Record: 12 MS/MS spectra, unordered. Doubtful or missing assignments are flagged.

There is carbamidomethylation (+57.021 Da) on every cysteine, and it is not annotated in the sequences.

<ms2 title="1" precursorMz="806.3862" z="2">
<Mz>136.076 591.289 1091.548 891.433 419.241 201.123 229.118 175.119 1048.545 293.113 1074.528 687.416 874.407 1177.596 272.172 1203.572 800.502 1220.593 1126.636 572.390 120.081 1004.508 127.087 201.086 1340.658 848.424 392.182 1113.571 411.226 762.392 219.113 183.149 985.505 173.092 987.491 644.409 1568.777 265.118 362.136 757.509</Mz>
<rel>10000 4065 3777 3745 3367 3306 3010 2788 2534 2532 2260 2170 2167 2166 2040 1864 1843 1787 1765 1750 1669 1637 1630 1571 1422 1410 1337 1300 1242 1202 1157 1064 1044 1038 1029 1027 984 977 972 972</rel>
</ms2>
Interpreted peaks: 136.076 [Y immonium], 591.289 [y5], 1091.548 [y9], 891.433 [y7], 419.241 [y3], 201.123 [a2], 229.118 [b2], 175.119 [y1], 293.113 [YE internal], 1074.528 [y9-NH3], 874.407 [y7-NH3], 272.172 [y2], 1203.572 [y10-NH3], 1220.593 [y10], 120.081 [F immonium], 392.182 [b3], 762.392 [y6], 987.491 [y8-NH3], 265.118 [YE-CO internal]
Interpretation: DLYESIEK(+43.01)GDFPR - 90%
Elemental formula: C71H106N18O25
Matched intensity: 63%
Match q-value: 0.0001
Protein's organism: Pseudomonas aeruginosa

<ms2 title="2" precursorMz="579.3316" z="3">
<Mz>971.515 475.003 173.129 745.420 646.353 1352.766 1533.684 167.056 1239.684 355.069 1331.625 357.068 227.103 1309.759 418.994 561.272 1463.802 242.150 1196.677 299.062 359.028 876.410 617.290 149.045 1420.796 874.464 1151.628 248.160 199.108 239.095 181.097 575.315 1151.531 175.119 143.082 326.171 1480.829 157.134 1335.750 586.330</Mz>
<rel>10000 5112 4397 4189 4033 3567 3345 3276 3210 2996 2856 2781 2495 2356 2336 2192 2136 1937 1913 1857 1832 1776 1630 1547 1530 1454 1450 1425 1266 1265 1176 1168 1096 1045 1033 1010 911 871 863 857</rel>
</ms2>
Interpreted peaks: 1352.766 [y13], 1239.684 [y12], 1463.802 [y14-NH3], 1151.628 [y11-NH3], 248.160 [y2], 143.082 [b2], 1480.829 [y14], 1335.750 [y13-NH3]
Interpretation: AALQLAQGGHK(+43.01)TAVVTK - 40%

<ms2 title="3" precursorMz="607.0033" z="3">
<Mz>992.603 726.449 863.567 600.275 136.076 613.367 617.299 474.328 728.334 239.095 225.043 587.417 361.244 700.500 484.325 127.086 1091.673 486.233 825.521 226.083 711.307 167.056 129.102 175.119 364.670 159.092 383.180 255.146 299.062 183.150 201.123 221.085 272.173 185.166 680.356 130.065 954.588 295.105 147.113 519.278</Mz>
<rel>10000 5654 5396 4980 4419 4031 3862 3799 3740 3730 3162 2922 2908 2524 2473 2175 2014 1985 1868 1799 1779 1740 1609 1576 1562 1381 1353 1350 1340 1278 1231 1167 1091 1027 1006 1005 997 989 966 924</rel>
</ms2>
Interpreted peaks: 992.603 [y8], 863.567 [y7], 600.275 [b6], 136.076 [Y immonium], 474.328 [y4], 728.334 [b7], 587.417 [y5], 361.244 [y3], 700.500 [y6], 1091.673 [y9], 486.233 [b5], 711.307 [b7-NH3], 129.102 [y1-H2O], 364.670 [b7²⁺], 272.173 [a3], 147.113 [y1]
Interpretation: K(+43.01)AGGENQVEYLIITLK - 55% or (+43.01)-KAGGENQVEYLIITLK - 30%
The site of the modification is ambiguous.
Protein's organism: Pseudomonas aeruginosa

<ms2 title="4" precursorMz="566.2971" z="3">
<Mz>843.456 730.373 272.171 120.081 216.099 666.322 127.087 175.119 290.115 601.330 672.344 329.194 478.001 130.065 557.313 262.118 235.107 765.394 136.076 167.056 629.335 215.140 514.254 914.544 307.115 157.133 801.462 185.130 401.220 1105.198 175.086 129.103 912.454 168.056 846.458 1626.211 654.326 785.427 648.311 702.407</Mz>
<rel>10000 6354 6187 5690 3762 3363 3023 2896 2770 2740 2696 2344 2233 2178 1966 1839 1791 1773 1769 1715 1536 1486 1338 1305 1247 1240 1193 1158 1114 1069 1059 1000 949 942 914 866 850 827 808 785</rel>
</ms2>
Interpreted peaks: 120.081 [F immonium], 666.322 [b7], 175.119 [y1], 672.344 [y6], 329.194 [y3], 557.313 [y5], 765.394 [b8], 912.454 [b9], 654.326 [y6-H2O], 785.427 [y7], 648.311 [b7-H2O]
Interpretation: HAADGTLVFIDGK(+43.01)PGR - 40%

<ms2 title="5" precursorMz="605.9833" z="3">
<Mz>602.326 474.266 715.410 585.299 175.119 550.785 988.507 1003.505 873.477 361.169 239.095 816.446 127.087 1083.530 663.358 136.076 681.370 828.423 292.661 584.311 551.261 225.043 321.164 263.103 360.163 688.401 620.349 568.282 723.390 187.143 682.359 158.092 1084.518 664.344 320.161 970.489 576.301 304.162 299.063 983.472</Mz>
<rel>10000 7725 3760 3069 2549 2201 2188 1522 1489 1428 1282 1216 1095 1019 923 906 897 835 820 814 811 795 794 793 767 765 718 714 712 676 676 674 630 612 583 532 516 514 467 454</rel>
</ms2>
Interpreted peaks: 602.326 [y5], 474.266 [y4], 715.410 [y6], 585.299 [y5-NH3], 175.119 [y1], 988.507 [y9], 873.477 [y8], 816.446 [y7], 1083.530 [b10-H2O], 663.358 [b6-H2O], 681.370 [b6], 292.661 [y5-H2O²⁺], 584.311 [y5-H2O], 263.103 [FD internal], 568.282 [b5], 158.092 [y1-NH3], 664.344 [b6-NH3], 970.489 [y9-H2O], 304.162 [y2]
Interpretation: ATHK(+43.01)SLFDGTLQGIER - 85%
Elemental formula: C78H126N24O26
Matched intensity: 68%
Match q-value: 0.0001
Protein's organism: Pseudomonas aeruginosa

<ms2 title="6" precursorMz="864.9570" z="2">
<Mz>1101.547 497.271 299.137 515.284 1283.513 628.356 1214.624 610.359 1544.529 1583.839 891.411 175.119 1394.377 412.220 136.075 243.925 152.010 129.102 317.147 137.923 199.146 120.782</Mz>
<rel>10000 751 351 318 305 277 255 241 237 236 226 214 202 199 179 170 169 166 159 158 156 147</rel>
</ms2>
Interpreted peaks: 1101.547 [y11], 497.271 [b5-H2O], 299.137 [TNT-H2O internal], 515.284 [b5], 1214.624 [y12], 610.359 [b6-H2O], 891.411 [y9], 175.119 [y1], 317.147 [TNT internal], 199.146 [b2]
Interpretation: VVTNTIPLSAAAQACGR - 90%
Elemental formula: C72H125N23O24S
Matched intensity: 84%
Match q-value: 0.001
Protein's organism: Pseudomonas aeruginosa
Specificity: one end was not made by the enzyme

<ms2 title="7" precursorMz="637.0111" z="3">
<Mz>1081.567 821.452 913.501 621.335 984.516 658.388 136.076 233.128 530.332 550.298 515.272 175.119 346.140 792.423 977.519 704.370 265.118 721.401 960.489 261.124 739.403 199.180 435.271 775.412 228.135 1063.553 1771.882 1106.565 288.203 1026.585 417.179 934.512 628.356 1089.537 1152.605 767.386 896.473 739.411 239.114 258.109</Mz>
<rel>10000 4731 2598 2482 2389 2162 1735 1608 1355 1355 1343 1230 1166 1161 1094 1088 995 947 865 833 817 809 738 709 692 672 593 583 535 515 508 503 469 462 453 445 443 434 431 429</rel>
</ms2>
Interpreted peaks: 1081.567 [y8], 821.452 [y6], 984.516 [y7], 658.388 [y5], 136.076 [Y immonium], 233.128 [PY-CO internal], 530.332 [y4], 175.119 [y1], 261.124 [PY internal], 228.135 [b2], 1063.553 [y8-H2O], 288.203 [y2], 1152.605 [y9], 896.473 [y15-H2O²⁺], 739.411 [b7-H2O], 258.109 [QE internal]
Interpretation: VQGVK(+43.01)TTAPYYQEILR - 90%
Elemental formula: C86H137N23O26
Matched intensity: 57%
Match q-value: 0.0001

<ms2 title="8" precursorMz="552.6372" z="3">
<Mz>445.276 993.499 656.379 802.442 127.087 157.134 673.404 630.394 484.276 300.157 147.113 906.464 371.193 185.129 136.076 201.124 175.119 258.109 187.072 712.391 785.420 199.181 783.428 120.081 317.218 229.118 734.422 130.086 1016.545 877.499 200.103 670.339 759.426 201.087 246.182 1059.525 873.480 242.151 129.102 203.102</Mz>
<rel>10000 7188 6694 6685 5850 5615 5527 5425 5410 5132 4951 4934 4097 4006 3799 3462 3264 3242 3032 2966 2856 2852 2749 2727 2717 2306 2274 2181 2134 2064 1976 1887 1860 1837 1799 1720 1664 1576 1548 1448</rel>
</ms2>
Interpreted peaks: 445.276 [y5], 656.379 [y7-NH3], 802.442 [y8], 157.134 [a2], 673.404 [y7], 484.276 [b5], 300.157 [GEL internal], 147.113 [y1], 371.193 [b4], 185.129 [b2], 201.124 [LD-CO internal], 258.109 [AGE internal], 187.072 [GE internal], 712.391 [b7], 785.420 [y8-NH3], 783.428 [b8], 317.218 [y3], 229.118 [LD internal], 130.086 [y1-NH3], 200.103 [GAA internal], 670.339 [b14²⁺], 201.087 [AE internal], 246.182 [y2], 873.480 [y9], 242.151 [b3], 129.102 [y1-H2O]
Interpretation: LAGELLDAAEGK(+43.01)GAAVK - 90%
Elemental formula: C71H122N20O25
Matched intensity: 67%
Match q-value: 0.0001
Protein's organism: Pseudomonas aeruginosa

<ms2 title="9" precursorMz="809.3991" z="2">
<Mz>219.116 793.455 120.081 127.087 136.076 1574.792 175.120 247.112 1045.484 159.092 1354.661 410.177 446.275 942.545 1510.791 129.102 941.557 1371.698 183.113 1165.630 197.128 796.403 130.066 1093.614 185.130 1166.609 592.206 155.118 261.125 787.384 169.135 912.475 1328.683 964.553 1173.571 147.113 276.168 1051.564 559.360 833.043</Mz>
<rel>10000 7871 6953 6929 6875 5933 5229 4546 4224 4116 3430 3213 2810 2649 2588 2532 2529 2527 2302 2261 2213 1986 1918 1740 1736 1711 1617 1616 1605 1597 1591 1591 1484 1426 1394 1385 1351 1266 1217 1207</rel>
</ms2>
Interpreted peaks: 219.116 [a2], 793.455 [y7], 120.081 [F immonium], 136.076 [Y immonium], 175.120 [y1], 247.112 [b2], 1354.661 [y11-NH3], 410.177 [b3], 446.275 [y4], 1371.698 [y11], 183.113 [b2-CH4SO], 1093.614 [y9], 964.553 [y8], 276.168 [y2], 559.360 [y5]
Interpretation: M(+15.99)VYDEK(+43.01)SFLGLTR - 90%
Elemental formula: C71H112N18O23S
Matched intensity: 51%
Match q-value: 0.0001
Protein's organism: Pseudomonas aeruginosa

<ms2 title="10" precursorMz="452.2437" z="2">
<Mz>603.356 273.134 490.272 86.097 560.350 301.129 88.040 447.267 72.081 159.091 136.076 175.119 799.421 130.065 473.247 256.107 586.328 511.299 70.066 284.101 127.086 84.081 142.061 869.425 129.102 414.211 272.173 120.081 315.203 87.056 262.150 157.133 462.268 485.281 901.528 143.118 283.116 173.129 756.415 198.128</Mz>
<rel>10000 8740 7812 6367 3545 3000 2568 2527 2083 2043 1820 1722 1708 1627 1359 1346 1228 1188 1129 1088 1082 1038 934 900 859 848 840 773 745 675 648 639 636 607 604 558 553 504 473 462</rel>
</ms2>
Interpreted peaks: 603.356 [y5], 273.134 [a2], 490.272 [y4], 86.097 [L/I immonium], 301.129 [b2], 159.091 [W immonium], 175.119 [y1], 473.247 [y4-NH3], 586.328 [y5-NH3], 284.101 [b2-NH3], 414.211 [b3], 87.056 [a1], 262.150 [y2], 283.116 [b2-H2O]
Interpretation: NWIGK(+43.01)SR - 90%
Elemental formula: C39H62N14O11
Matched intensity: 60%
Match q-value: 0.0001
Protein's organism: Pseudomonas aeruginosa

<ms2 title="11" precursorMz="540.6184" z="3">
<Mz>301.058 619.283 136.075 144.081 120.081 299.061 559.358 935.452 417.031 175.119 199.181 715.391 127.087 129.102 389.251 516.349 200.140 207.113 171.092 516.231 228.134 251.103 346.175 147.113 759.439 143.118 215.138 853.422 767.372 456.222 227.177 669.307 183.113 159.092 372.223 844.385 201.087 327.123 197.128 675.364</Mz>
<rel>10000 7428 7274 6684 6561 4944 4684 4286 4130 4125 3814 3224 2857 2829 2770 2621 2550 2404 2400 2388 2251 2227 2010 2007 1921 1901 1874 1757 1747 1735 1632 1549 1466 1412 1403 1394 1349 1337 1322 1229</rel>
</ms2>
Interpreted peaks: 619.283 [b5], 136.075 [Y immonium], 559.358 [y5], 129.102 [y1-H2O], 389.251 [y3], 200.140 [a2], 228.134 [b2], 147.113 [y1], 759.439 [y7], 456.222 [b4], 372.223 [y3-NH3], 844.385 [b7-NH3]
Interpretation: NLNNYIEAEGLAK(+43.01)K - 85%
Elemental formula: C70H114N20O24
Matched intensity: 31%
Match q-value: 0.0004
Protein's organism: Pseudomonas aeruginosa

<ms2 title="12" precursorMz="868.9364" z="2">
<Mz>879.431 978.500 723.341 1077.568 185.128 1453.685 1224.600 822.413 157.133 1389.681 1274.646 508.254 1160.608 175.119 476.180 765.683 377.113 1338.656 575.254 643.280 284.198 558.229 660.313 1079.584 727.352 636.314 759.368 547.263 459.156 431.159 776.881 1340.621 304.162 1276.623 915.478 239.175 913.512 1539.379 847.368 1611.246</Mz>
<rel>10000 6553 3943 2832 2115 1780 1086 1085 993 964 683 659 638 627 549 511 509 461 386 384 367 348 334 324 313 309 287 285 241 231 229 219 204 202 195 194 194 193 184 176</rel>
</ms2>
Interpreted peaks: 879.431 [y8], 978.500 [y9], 723.341 [y6], 1077.568 [y10], 185.128 [b2], 1453.685 [y13], 1224.600 [y11], 822.413 [y7], 157.133 [a2], 1389.681 [y13-CH4SO], 1274.646 [y12-CH4SO], 508.254 [y4], 1160.608 [y11-CH4SO], 175.119 [y1], 476.180 [VN(+0.98)NM(+15.99) internal], 377.113 [N(+0.98)NM(+15.99) internal], 1338.656 [y12], 643.280 [b6-NH3], 284.198 [b3], 660.313 [b6], 727.352 [y13²⁺], 636.314 [y5], 759.368 [b7], 776.881 [y14²⁺], 304.162 [y2], 915.478 [b9]
Interpretation: ALVN(+0.98)NM(+15.99)VVGVSQGFER - 98%
Elemental formula: C74H121N21O25S
Matched intensity: 91%
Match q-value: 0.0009
Protein's organism: Pseudomonas aeruginosa

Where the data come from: The sample was prepared from Pseudomonas aeruginosa BWHPSA046. The proteins had been digested by trypsin. MS/MS acquired on Q Exactive Plus. Fragment peaks have been charge-reduced to 1+ wherever their charge could be determined.